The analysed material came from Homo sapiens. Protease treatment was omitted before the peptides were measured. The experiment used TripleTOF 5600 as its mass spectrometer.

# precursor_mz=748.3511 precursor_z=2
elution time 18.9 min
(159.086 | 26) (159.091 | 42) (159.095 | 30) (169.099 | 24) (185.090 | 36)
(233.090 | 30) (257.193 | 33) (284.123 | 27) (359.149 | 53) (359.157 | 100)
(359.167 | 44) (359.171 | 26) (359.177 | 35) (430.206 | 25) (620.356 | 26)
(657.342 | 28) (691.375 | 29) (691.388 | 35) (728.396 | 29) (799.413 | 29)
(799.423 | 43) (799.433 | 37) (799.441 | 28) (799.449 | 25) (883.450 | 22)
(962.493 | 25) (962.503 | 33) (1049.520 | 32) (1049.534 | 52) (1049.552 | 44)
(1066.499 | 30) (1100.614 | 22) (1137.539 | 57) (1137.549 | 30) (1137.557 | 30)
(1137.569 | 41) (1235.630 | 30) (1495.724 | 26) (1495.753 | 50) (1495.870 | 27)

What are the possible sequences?
EMWSYAAKVAPADG, probability 99%

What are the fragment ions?
159.091	Imm-W
284.123	int. PAD
359.157	y4
728.396	y8
799.433	y9
962.493	y10
1049.520	y11
1066.499	b9
1137.539	b10

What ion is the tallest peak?
m/z 359.157 is y4: the last 4 residues (PADG), charge 1+.

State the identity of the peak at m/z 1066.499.
The peak at m/z 1066.499 is b9: the first 9 residues (EMWSYAAKV), charge 1+.

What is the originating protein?
Golgi apparatus protein 1 (GLG1, Q92896), residues 1117 to 1130.

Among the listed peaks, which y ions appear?
y4, y8, y9, y10 and y11.